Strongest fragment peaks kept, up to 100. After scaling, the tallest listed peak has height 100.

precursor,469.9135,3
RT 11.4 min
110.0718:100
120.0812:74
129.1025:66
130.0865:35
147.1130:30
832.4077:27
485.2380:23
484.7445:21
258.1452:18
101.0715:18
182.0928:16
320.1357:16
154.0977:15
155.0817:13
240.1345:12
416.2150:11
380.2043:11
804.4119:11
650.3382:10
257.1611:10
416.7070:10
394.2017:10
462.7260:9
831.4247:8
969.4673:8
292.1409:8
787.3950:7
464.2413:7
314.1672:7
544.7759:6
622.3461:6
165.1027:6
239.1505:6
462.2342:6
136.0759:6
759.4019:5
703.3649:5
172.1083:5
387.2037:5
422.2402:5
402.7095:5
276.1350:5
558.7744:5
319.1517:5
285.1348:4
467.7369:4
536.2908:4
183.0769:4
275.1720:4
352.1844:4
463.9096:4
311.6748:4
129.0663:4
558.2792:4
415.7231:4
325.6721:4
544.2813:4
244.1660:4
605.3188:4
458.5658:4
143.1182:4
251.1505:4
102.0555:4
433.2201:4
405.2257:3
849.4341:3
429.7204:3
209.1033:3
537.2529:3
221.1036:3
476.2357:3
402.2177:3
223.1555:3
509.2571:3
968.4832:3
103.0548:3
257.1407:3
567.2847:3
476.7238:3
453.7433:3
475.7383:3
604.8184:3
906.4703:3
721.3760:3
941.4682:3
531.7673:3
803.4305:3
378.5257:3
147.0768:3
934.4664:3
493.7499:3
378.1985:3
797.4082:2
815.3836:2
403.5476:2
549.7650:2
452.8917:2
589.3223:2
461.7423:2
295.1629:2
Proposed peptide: QAHLRNEHFQK - 99%
Modified residues: none
Error: +1.4 ppm
Bond coverage: 6 of 10
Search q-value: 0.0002
Source protein: Desmoplakin (Dsp, E9Q557)
Protein positions: 1689-1699
Measured neutral mass: 1406.719 Da
Stretches of unproven order: Q1-A2, L4-E7
Labelled peaks: [(101.07, "a(1)"), (102.06, "immonium E"), (110.07, "immonium H"), (120.08, "immonium F"), (129.10, "y(1)-H2O"), (130.09, "y(1)-NH3"), (147.11, "y(1)"), (172.11, "a(2)"), (182.09, "b(2)-H2O"), (183.08, "b(2)-NH3"), (209.10, "AH internal"), (223.16, "HL-CO internal"), (251.15, "HL internal"), (257.14, "HF-CO internal"), (257.16, "y(2)-H2O"), (258.15, "y(2)-NH3"), (275.17, "y(2)"), (276.14, "FQ internal"), (285.13, "HF internal"), (295.16, "b(5)-NH3²⁺"), (319.15, "b(3)-H2O"), (320.14, "b(3)-NH3"), (352.18, "b(6)-NH3²⁺"), (403.55, "y(9)³⁺"), (416.22, "b(7)-H2O²⁺"), (416.71, "b(7)-NH3²⁺"), (422.24, "y(3)"), (433.22, "b(4)-NH3"), (463.91, "parent-H2O³⁺"), (464.24, "parent-NH3³⁺"), (484.74, "b(8)-H2O²⁺"), (485.24, "b(8)-NH3²⁺"), (493.75, "b(8)²⁺"), (536.29, "y(8)²⁺"), (537.25, "RNEH internal"), (558.28, "b(9)-H2O²⁺"), (558.77, "b(9)-NH3²⁺"), (567.28, "b(9)²⁺"), (589.32, "b(5)-NH3"), (604.82, "y(9)²⁺"), (605.32, "y(9)²⁺ isotope"), (703.36, "b(6)-NH3"), (831.42, "b(7)-H2O"), (832.41, "b(7)-NH3"), (849.43, "b(7)"), (941.47, "y(7)-NH3"), (968.48, "b(8)-H2O"), (969.47, "b(8)-NH3")]

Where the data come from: The biological source of the sample is Mus musculus. Conditions of this sample: fraction: SAX fraction pH 11. Proteins were subjected to digestion with trypsin. Precursors were fragmented using HCD.